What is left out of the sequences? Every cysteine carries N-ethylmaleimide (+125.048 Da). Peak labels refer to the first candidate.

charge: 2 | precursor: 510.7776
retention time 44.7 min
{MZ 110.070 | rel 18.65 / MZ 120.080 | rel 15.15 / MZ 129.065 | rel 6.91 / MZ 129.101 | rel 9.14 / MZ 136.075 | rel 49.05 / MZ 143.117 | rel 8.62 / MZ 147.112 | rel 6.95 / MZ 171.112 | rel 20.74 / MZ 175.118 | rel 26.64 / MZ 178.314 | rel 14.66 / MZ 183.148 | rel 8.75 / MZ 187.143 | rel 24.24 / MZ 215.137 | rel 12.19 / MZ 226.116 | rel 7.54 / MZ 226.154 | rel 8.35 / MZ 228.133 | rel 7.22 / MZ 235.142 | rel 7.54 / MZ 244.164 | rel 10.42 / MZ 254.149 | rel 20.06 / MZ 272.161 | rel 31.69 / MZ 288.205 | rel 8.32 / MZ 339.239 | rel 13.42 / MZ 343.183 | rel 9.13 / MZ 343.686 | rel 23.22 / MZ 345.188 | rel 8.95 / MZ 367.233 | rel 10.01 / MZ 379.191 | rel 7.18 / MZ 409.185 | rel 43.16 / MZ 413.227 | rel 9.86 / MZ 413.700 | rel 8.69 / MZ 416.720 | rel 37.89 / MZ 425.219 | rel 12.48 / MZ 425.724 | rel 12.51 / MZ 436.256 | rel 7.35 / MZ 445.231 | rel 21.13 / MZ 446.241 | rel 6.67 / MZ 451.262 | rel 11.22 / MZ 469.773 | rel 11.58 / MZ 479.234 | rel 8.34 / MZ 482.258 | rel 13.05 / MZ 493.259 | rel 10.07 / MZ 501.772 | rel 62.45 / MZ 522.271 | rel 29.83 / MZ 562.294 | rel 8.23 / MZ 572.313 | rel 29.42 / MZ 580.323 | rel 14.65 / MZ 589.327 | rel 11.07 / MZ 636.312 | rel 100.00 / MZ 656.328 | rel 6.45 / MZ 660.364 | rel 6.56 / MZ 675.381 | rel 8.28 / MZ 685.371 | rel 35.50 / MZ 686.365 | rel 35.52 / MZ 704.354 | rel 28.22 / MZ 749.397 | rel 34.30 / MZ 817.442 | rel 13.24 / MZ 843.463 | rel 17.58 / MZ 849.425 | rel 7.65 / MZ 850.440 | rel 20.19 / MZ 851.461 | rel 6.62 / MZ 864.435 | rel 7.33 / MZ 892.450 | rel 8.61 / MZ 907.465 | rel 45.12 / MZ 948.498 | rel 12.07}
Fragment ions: 636.312 -> y5 | 501.772 -> precursor-H2O++ | 907.465 -> y8 | 409.185 -> y3 | 416.720 -> y7-H2O++ | 749.397 -> y6 | 272.161 -> b3 | 522.271 -> y4 | 572.313 -> y5-CH4SO | 175.118 -> y1 | 187.143 -> internal-TL-CO | 445.231 -> y8-H2O++ | 171.112 -> b2 | 850.440 -> y7 | 254.149 -> b3-H2O | 843.463 -> y8-CH4SO | 482.258 -> b5-NH3 | 425.724 -> y7++ | 215.137 -> internal-TL | 244.164 -> a3 | 367.233 -> b4-H2O | 345.188 -> y3-CH4SO | 143.117 -> a2 | 228.133 -> internal-LN
Peptide call: LGTLNLSM[Oxidation]R
Chance of being right: 99%
Precursor error: -2.7 ppm
Explained intensity: 56%
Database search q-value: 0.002
Observed mass: 1019.541 Da
Residues whose order the peaks leave open: S7-M8

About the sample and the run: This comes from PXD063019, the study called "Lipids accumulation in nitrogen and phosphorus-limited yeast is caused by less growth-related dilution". The study's record names Yarrowia lipolytica and Rhodotorula toruloides. The sample: strain: IFO0880; material: cells; method: label-free data-dependent acquisition, Orbitrap Fusion Lumos. The proteins underwent trypsin digestion. The technique used to fragment the peptides was HCD.